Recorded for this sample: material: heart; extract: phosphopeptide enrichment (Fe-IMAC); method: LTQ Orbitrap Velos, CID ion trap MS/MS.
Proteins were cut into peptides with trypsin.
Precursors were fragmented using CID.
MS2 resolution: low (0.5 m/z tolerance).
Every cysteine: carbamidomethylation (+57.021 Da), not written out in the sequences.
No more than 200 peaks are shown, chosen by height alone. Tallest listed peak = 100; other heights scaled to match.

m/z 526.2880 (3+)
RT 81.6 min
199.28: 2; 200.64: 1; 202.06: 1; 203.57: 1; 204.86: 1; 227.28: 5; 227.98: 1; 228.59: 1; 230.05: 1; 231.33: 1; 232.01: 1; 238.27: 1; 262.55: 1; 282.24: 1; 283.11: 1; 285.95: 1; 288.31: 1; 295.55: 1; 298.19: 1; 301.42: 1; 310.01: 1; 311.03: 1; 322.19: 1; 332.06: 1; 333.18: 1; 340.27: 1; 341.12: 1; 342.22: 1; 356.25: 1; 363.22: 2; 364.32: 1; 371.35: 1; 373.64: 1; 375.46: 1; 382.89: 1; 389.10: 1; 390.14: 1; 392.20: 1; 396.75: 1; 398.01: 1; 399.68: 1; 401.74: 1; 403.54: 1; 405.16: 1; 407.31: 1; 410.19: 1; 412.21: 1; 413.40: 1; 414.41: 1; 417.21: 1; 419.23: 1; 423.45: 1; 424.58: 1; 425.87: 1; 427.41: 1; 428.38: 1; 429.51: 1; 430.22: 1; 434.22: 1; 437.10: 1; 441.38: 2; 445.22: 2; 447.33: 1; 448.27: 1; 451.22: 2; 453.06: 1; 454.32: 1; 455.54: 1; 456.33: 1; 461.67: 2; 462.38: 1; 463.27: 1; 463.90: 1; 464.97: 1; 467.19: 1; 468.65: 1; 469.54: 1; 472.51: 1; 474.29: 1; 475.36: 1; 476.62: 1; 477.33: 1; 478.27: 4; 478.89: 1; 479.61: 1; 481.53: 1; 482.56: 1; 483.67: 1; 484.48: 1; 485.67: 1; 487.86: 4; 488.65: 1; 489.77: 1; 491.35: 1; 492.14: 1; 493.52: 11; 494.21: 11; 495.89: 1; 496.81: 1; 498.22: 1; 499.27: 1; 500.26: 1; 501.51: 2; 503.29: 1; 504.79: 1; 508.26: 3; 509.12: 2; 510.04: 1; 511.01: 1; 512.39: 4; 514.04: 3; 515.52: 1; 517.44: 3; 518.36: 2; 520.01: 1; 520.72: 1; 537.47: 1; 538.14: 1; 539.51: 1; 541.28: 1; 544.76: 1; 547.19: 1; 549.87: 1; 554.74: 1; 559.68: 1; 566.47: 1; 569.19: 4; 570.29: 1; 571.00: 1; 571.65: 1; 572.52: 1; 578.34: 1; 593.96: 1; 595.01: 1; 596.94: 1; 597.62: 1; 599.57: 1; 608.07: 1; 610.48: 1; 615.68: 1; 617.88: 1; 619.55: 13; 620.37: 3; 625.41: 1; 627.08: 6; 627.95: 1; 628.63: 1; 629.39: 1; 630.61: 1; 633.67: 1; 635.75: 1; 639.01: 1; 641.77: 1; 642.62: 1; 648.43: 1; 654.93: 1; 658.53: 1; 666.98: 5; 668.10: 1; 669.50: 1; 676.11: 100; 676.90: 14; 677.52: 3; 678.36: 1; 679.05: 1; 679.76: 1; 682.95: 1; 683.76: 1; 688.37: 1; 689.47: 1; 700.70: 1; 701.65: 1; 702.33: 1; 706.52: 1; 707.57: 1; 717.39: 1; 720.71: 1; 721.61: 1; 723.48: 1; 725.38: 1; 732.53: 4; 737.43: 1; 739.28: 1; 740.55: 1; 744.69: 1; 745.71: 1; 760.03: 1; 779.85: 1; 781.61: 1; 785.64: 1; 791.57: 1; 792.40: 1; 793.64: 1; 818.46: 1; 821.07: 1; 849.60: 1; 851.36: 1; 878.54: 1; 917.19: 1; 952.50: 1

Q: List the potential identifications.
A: LILTLTHGS[+79.9663]VVSTR
Posterior probability: 85%
Runners-up: LILTLT[+79.9663]HGSVVSTR (confidence 5%)

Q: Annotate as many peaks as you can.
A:
m/z 227.28: b2+
m/z 363.22: y3+
m/z 451.22: y12+++
m/z 493.52: parent-H3PO4+++
m/z 512.39: y9++
m/z 619.55: y11++
m/z 627.08: y12-H3PO4++
m/z 666.98: y12-H2O++
m/z 676.11: y12++
m/z 732.53: y13++

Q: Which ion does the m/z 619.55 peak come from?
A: The identity of the m/z 619.55 peak is y11++: the last 11 residues (TLTHGSVVSTR), charge 2+.

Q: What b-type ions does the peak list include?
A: b2.

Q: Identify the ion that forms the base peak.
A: Identity of m/z 676.11: y12++ - the last 12 residues (LTLTHGSVVSTR), charge 2+.